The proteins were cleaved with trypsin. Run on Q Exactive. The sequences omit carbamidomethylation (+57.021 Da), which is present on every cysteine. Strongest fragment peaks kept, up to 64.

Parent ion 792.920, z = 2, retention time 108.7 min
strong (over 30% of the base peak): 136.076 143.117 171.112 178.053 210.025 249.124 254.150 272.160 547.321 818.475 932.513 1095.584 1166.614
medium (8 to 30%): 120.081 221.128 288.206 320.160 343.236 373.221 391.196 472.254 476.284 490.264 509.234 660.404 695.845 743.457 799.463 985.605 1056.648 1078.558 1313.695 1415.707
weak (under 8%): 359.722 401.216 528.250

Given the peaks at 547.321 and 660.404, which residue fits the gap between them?
A difference of 113.083 is observed; it matches leucine or isoleucine (L/I), residue mass 113.084.

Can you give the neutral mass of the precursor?
Result 1583.825 Da; calc: (m/z − 1.00728) × 2.

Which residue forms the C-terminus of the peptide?
Arginine (R)

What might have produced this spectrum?
AVTFAYNGTIASTLR, probability 99%

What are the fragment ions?
288.206 = y(2); 476.284 = y(4); 547.321 = y(5); 660.404 = y(6); 818.475 = y(8); 932.513 = y(9); 1095.584 = y(10); 1166.614 = y(11); 1313.695 = y(12); 171.112 = b(2); 272.160 = b(3); 490.264 = b(5); 1078.558 = y(10)-NH3; 254.150 = b(3)-H2O; 401.216 = b(4)-H2O; 472.254 = b(5)-H2O; 143.117 = a(2); 221.128 = internal-TF-CO; 249.124 = internal-TF; 320.160 = internal-TFA; 120.081 = imm. F; 136.076 = imm. Y

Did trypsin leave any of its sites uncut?
No missed cleavages.

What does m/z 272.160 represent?
What appears at m/z 272.160 is b(3), namely the first 3 residues (AVT), charge 1+.

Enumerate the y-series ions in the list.
y2, y4, y5, y6, y8, y9, y10, y11 and y12.

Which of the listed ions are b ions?
b2, b3 and b5.